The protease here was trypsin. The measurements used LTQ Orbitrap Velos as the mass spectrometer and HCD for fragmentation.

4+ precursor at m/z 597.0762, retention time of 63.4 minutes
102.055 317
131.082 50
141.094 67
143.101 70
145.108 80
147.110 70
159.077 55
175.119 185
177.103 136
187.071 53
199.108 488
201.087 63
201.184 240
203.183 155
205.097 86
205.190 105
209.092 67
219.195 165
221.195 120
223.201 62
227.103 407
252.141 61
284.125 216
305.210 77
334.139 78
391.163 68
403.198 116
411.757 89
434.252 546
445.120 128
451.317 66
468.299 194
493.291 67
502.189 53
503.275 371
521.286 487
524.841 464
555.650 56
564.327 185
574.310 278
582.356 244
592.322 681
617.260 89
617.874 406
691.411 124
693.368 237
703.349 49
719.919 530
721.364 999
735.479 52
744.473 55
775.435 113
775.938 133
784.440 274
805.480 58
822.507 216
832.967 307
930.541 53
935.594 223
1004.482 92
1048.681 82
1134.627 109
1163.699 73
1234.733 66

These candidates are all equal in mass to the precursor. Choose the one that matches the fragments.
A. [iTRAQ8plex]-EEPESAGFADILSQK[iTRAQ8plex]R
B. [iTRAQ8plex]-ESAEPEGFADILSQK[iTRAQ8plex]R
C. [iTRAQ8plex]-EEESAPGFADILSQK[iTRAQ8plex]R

[iTRAQ8plex]-ESAEPEGFADILSQK[iTRAQ8plex]R, listed as B. Ion matches (b and y): 16 for A, 22 for B and 16 for C.

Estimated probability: 0.99
Identified fragments: 102.06 (imm. E) | 131.08 (internal SA-CO) | 159.08 (internal SA) | 175.12 (y1) | 177.10 (internal GF-CO) | 187.07 (internal EG) | 199.11 (internal EP-CO) | 201.09 (internal AE) | 205.10 (internal GF) | 209.09 (internal EP-H2O) | 227.10 (internal EP) | 284.13 (internal PEG) | 305.21 (cleaved tag) | 334.14 (internal EGF) | 391.16 (internal GFAD) | 411.76 (y4²⁺) | 434.25 (b1) | 468.30 (y5²⁺) | 493.29 (a2) | 503.28 (b2-H2O) | 521.29 (b2) | 524.84 (y6²⁺) | 555.65 (y12³⁺) | 564.33 (a3) | 574.31 (b3-H2O) | 582.36 (y7²⁺) | 592.32 (b3) | 617.26 (internal PEGFAD) | 617.87 (y8²⁺) | 691.41 (y9²⁺) | 693.37 (a4) | 703.35 (b4-H2O) | 719.92 (y10²⁺) | 721.36 (b4) | 735.48 (y3) | 775.44 (y11-H2O²⁺) | 775.94 (y11-NH3²⁺) | 784.44 (y11²⁺) | 805.48 (y4-NH3) | 822.51 (y4) | 832.97 (y12²⁺) | 935.59 (y5) | 1004.48 (b7) | 1048.68 (y6) | 1163.70 (y7) | 1234.73 (y8)